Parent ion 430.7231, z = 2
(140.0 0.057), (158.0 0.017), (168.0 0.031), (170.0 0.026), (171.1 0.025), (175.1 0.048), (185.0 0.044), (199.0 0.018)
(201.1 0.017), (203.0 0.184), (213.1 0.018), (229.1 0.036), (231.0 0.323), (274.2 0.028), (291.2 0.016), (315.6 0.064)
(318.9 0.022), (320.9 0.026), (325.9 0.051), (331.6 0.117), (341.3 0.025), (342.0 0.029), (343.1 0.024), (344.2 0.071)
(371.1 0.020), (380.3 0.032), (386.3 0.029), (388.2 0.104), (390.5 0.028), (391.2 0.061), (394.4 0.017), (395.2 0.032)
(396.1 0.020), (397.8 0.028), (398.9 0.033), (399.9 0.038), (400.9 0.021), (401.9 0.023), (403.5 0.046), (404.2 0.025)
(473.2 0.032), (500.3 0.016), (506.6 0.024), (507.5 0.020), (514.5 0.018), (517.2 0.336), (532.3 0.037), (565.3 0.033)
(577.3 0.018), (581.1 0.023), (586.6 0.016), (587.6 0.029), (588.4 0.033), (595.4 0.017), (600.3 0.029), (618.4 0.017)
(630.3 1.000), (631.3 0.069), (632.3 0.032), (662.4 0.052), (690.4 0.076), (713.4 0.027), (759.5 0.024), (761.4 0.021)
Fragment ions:
y1	175.1
y2	274.2
y3	388.2
y4	517.2
y5	630.3
b2	231.0
b3	344.2
b4	473.2
a2	203.0
y5 iso1	631.3
Proposed peptides:
* TEIENVR: 0.90
Mods: none; Theoretical neutral mass: 859.4399 Da; Precursor mass error: -9.6 ppm; Explained intensity: 57%; Backbone bonds with an ion: 5 of 6; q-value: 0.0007

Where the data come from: The study covers Mus musculus and Rattus norvegicus. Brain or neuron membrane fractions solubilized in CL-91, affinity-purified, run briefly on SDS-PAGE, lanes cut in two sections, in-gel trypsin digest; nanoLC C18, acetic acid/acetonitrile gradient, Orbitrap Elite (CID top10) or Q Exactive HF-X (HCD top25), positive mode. Proteolytic enzyme: trypsin. Note that fragmentation was by CID. Low-resolution MS/MS; allow 0.5 m/z on fragment masses.